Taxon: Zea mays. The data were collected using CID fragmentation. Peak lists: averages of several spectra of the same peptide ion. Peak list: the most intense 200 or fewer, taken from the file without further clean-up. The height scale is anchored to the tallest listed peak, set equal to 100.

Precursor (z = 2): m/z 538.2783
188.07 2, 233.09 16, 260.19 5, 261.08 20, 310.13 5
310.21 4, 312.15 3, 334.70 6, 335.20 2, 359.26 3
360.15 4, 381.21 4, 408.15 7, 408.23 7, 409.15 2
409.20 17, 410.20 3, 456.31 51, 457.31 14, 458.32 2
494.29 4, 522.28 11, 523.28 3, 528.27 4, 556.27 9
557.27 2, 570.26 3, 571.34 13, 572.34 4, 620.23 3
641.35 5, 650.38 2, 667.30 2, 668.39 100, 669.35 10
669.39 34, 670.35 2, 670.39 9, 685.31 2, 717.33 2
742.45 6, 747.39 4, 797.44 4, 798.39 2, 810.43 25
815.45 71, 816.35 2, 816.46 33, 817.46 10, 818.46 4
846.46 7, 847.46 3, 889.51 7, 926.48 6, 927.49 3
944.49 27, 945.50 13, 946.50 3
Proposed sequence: MEFPDPVIK (0.99)
Modified residues: none; Molecular formula: C50H78N10O14S; Calculated monoisotopic mass: 1074.5420 Da; Cleavages seen: 7 of 8; Order not fixed by the main ion series: I8-K9
Fragment ions: 233.09 a2 | 260.19 y2 | 261.08 b2 | 310.13 internal PDP | 310.21 internal PVI | 312.15 internal DPV | 334.70 y6²⁺ | 335.20 y6²⁺ 13C | 359.26 y3 | 360.15 internal FPD | 408.15 b3 | 408.23 y7²⁺ | 409.15 b3 13C | 409.20 internal PDPV | 410.20 internal PDPV 13C | 456.31 y4 | 457.31 y4 13C | 458.32 y4 13C2 | 522.28 internal PDPVI | 523.28 internal PDPVI 13C | 571.34 y5 | 572.34 y5 13C | 620.23 b5 | 650.38 y6-H2O | 668.39 y6 | 669.39 y6 13C | 670.39 y6 13C2 | 797.44 y7-H2O | 815.45 y7 | 816.35 b7 | 816.46 y7 13C | 817.46 y7 13C2 | 818.46 y7 13C3 | 926.48 y8-H2O | 927.49 y8-H2O 13C | 944.49 y8 | 945.50 y8 13C | 946.50 y8 13C2